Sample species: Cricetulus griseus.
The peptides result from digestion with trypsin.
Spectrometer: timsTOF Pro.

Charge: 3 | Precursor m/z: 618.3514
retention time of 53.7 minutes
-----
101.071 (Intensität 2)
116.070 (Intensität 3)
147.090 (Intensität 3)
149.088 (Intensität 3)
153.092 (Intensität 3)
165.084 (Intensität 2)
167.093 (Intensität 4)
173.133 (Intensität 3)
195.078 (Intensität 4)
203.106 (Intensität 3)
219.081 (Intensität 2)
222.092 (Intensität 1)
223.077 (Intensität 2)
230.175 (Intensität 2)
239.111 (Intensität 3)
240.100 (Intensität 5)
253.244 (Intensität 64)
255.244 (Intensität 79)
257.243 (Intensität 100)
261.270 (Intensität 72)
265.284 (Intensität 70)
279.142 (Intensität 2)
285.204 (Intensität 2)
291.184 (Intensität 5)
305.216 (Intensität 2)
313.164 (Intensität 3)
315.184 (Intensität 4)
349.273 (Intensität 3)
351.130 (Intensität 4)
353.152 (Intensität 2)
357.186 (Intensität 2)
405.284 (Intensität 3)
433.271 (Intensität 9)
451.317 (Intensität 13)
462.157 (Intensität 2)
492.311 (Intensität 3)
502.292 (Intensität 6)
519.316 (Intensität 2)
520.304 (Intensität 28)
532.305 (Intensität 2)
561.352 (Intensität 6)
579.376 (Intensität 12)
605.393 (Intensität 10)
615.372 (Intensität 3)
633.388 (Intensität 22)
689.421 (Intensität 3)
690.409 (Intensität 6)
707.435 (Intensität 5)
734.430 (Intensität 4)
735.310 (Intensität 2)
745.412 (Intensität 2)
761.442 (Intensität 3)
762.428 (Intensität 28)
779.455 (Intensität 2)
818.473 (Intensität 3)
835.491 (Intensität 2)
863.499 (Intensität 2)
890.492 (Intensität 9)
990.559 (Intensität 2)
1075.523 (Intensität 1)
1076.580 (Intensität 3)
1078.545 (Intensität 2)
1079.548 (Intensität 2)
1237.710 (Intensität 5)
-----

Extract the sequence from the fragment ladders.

The precursor's neutral mass is 1852.032 Da, given m/z 618.3514 and charge 3+.

y ladder as read from the C-terminus, with water plus a proton (19.018) as the base:
y1 451.317: +432.299 = K(+304.21)
y2 579.376: +128.059 = Q
y3 707.435: +128.059 = Q
y4 835.491: +128.056 = Q
Last y ion to whole peptide (MH+): 1017.55 = a stretch that the mass alone does not identify

b ions in order from the N-terminus, measured from a proton (1.007):
b1 433.271: +432.264 = Q with the terminal +304.21
b2 520.304: +87.033 = S
b3 633.388: +113.084 = L/I
b4 762.428: +129.040 = E
b5 890.492: +128.064 = Q

Given the precursor mass, the b ion at 890.492 and the y ion at 835.491 break bonds that are 128.06 apart: Q

This spectrum was matched to [TMTpro]-QSLEQQQQQK[TMTpro], which has a computed mass of 1852.030 Da. The steps do not tell L from I, so the letters chosen there are not shown by the ladders.

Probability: 99%
Peak assignments:
520.304	b2
762.428	b4
633.388	b3
451.317	y1
579.376	y2
605.393	a3
433.271	b1
890.492	b5
690.409	y3-NH3
502.292	b2-H2O
707.435	y3
734.430	a4
492.311	a2
818.473	y4-NH3
615.372	b3-H2O
689.421	y3-H2O
101.071	imm(Q)
835.491	y4